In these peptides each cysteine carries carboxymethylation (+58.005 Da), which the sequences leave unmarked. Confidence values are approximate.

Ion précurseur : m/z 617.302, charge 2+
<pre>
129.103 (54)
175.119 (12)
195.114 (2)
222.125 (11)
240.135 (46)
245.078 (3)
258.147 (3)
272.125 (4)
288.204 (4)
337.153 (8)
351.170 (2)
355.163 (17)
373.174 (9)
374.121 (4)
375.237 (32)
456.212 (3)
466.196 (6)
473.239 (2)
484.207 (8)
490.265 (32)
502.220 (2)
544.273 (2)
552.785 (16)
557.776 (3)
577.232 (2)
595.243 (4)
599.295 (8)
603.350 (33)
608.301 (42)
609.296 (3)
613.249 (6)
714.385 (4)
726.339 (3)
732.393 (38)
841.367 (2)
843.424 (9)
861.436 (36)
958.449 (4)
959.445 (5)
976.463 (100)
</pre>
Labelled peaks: {"y1": 175.119, "y2": 288.204, "y3": 375.237, "y4": 490.265, "y5": 603.350, "y6": 732.393, "y7": 861.436, "y8": 976.463, "y9++": 552.785, "b2": 258.147, "b3": 373.174, "b4": 502.220, "y4-NH3": 473.239, "y6-H2O": 714.385, "y7-H2O": 843.424, "y8-H2O": 958.449, "y8-NH3": 959.445, "y9-NH3++": 544.273, "b2-H2O": 240.135, "b3-H2O": 355.163, "b4-H2O": 484.207, "b5-H2O": 613.249, "b6-H2O": 726.339, "b7-H2O": 841.367, "precursor-H2O++": 608.301, "int(DE)": 245.078, "int(DEE)": 374.121}
First choice: EKDEEIDSIR
Match confidence: 99%
Mods: none
Formula: C50H84N14O22
Bond coverage: 9 of 9
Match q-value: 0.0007
Source protein: Paramyosin (MEDL_24660, A0A8S3RM96)
Organism: Mytilus edulis
Order not shown by the fragments: none

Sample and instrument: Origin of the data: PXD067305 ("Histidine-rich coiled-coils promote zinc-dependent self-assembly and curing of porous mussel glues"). Origin (species): Mytilus edulis. The study examines a histidine-rich mussel foot protein (mefp-12) and its role in zinc-dependent assembly and curing of mussel adhesive plaques. Gel bands of mussel glue proteins were analysed by proteomics to identify proteins. Protease for the digest: trypsin. The instrument used was Orbitrap Fusion.